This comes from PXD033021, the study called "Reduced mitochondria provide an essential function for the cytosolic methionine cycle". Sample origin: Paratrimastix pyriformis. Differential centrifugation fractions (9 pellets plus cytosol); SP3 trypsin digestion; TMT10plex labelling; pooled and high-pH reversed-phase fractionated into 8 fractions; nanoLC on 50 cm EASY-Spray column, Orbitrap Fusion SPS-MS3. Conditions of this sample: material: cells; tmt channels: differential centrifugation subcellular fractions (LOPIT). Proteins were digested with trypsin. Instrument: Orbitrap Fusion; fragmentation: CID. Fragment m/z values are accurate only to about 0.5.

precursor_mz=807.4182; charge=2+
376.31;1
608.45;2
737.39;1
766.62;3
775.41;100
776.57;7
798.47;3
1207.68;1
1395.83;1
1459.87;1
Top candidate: (tmt)-LGM(ox)SNEEMTK(tmt) (90%)
Modified residues: a TMT 6/10/11-plex tag on the N-terminus, oxidation on M3 and a TMT 6/10/11-plex tag on K10; Molecular formula: C61[13C]8H118N14[15N]2O23S2; Precursor mass error: +0.8 ppm; Backbone bonds with an ion: 3 of 9; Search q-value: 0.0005; Source protein: 60S ribosomal protein L10a (PAPYR_5675, A0ABQ8UKK6); Residues the ladder does not order: L1-E6, M8-T9
Interpreted peaks: y1 at 376.31, y3 at 608.45, y4 at 737.39, p-H2O 2+ at 798.47